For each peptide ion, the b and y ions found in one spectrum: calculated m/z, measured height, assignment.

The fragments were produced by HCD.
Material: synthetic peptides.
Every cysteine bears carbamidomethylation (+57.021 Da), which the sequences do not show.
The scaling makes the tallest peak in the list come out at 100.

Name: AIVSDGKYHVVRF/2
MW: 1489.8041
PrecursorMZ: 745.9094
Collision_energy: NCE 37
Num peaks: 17
166.086 10 y1
185.128 100 b2
284.197 11 b3
322.187 21 y2
421.256 16 y3
503.285 16 y8++
520.324 26 y4
560.799 6 y9++
604.315 23 y10++
653.849 19 y11++
657.383 54 y5
820.446 62 y6
948.541 6 y7
1005.563 59 y8
1120.590 29 y9
1207.622 77 y10
1306.690 37 y11

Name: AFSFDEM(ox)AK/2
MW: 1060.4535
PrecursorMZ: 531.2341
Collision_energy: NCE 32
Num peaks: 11
147.113 16 y1
218.150 4 y2
219.113 42 b2
306.145 9 b3
365.185 8 y3
378.665 2 y6++
422.181 2 y7++
494.228 14 y4
609.255 33 y5
756.323 28 y6
843.355 100 y7

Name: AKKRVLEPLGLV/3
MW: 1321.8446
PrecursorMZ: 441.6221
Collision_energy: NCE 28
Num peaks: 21
118.086 39 y1
200.139 1 b2
231.170 4 y2
288.192 1 y3
348.748 1 b6++
413.269 7 b7++
461.795 7 b8++
484.335 1 b4
498.316 5 y9++
498.329 5 y5
518.337 9 b9++
546.848 100 b10++
583.404 1 b5
603.390 65 b11++
626.411 1 y11++
696.488 2 b6
825.531 10 b7
922.583 1 b8
995.625 8 y9
1035.667 1 b9
1092.689 11 b10

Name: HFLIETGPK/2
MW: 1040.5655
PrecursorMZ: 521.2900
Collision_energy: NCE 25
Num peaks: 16
147.113 1 y1
244.166 7 y2
285.135 74 b2
301.187 4 y3
322.684 1 y6++
398.219 11 b3
402.235 19 y4
452.761 1 y8++
511.303 5 b4
531.277 7 y5
640.345 11 b5
644.361 20 y6
741.393 1 b6
757.445 100 y7
798.414 5 b7
904.514 73 y8

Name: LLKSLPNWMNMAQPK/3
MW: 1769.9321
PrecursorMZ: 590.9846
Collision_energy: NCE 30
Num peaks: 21
147.113 14 y1
227.175 10 b2
244.166 56 y2
326.723 2 b6++
355.270 2 b3
372.224 7 y3
442.302 2 b4
443.261 22 y4
476.784 10 b8++
555.386 19 b5
574.302 19 y5
608.784 8 y10++
688.345 100 y6
708.842 38 y12++
766.482 40 b7
772.889 10 y13++
819.385 58 y7
829.431 6 y14++
952.561 15 b8
1119.507 3 y9
1216.560 2 y10